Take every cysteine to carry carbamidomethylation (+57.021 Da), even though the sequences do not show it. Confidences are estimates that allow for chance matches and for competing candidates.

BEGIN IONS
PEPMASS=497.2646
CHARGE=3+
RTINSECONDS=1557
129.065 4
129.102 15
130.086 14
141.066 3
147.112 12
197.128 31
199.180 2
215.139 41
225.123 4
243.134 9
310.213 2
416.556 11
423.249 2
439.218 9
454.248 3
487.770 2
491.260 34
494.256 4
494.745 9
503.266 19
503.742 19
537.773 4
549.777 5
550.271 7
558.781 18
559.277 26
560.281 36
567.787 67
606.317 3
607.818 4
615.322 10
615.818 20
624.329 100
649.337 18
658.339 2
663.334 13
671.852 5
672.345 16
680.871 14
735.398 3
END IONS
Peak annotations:
147.11,y1 +K
423.25,y7 2+
503.27,y8 2+ +C
567.79,y9 2+ +E
624.33,y10 2+ +I
416.56,y10 3+
680.87,y11 2+ +L
454.25,y11 3+
243.13,b2 +EL
607.82,b10 2+
672.35,b11 2+ +E
129.10,y1-H2O
130.09,y1-NH3
494.26,y8-H2O 2+
558.78,y9-H2O 2+
559.28,y9-NH3 2+
615.32,y10-H2O 2+
615.82,y10-NH3 2+
225.12,b2-H2O
663.33,b11-H2O 2+
215.14,a2
491.26,prec-H2O 3+
Call: ELIECARRVSEK
Assignment confidence: 0.99
Calculated monoisotopic mass: 1488.7719 Da | Explained intensity: 73% | Order not fixed by the main ion series: A6-S10

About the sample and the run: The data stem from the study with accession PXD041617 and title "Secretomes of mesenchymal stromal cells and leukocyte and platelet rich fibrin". Organism(s): Homo sapiens. The sample: material: L-PRF conditioned medium; extract: conditioned medium, 3 kDa ultrafiltration. Enzymatic digestion was performed using trypsin. The fragmentation method was HCD, and the measurements were made on LTQ Orbitrap Elite.